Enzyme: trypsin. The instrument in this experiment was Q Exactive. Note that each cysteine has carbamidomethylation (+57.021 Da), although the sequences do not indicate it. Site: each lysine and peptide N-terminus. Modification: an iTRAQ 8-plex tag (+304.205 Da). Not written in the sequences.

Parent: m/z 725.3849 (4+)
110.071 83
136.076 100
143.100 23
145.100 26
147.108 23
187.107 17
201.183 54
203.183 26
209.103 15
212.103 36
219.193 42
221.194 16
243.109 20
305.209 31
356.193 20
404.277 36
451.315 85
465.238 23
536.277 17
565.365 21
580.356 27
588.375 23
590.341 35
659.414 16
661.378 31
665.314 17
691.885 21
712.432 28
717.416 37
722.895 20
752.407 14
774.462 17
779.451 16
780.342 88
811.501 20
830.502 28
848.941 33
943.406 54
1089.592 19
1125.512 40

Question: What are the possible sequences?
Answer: CAEDYLSVVLNQLCVLHEK (99%)

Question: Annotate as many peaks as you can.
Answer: 136.08: imm. Y, 780.34: b4, 451.32: y1, 110.07: imm. H, 943.41: b5, 1125.51: b7-H2O, 717.42: y3, 305.21: cleaved tag, 830.50: y4, 580.36: y2, 465.24: b1, 356.19: LNQ internal, 243.11: NQ internal, 722.90: y9++, 1089.59: y6, 665.31: b3, 187.11: SV internal, 536.28: b2

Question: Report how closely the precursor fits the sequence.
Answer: The m/z should be 725.3883 in theory, so the error is -4.7 ppm.

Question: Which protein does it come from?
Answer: Albumin (ALB, P02768), residues 472 to 490.

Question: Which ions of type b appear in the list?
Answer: b1, b2, b3, b4 and b5.